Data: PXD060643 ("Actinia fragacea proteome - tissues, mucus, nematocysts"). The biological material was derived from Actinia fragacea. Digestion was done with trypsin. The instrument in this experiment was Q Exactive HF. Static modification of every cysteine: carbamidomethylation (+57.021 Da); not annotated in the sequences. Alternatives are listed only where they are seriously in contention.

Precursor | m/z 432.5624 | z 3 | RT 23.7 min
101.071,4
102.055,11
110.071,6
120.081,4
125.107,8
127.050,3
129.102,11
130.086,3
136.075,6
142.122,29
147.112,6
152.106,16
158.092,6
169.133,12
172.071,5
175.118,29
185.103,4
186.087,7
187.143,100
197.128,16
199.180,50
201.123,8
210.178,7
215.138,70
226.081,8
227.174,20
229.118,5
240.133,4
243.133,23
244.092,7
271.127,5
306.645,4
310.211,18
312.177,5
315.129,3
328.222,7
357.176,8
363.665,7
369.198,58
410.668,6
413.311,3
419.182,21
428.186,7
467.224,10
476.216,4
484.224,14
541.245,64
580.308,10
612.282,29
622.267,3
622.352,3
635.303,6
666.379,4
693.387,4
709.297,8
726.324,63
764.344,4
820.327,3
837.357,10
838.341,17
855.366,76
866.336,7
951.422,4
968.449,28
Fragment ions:
102.055  E immonium
110.071  H immonium
158.092  y1-NH3
175.118  y1
185.103  y3(2+)
186.087  int. NA
187.143  a2
197.128  b2-H2O
199.180  int. II-CO
215.138  b2
226.081  int. EN-H2O
227.174  int. II
243.133  int. IE
244.092  int. EN
271.127  y5(2+)
306.645  y6(2+)
310.211  b3-H2O
312.177  y2
315.129  int. ENA
328.222  b3
357.176  int. IEN
363.665  y7(2+)
369.198  y3
419.182  y8-H2O(2+)
428.186  y8(2+)
476.216  y9-NH3(2+)
484.224  y4
541.245  y5
612.282  y6
666.379  b6-H2O
709.297  y7-NH3
726.324  y7
837.357  y8-H2O
838.341  y8-NH3
855.366  y8
951.422  y9-NH3
968.449  y9
Rank 1: LTIIENAGDGHR [99%]
Modifications: none
Monoisotopic mass: 1294.6630 Da
Matched intensity: 81%
Bond coverage: 10 of 11
Residues the ladder does not order: L1-T2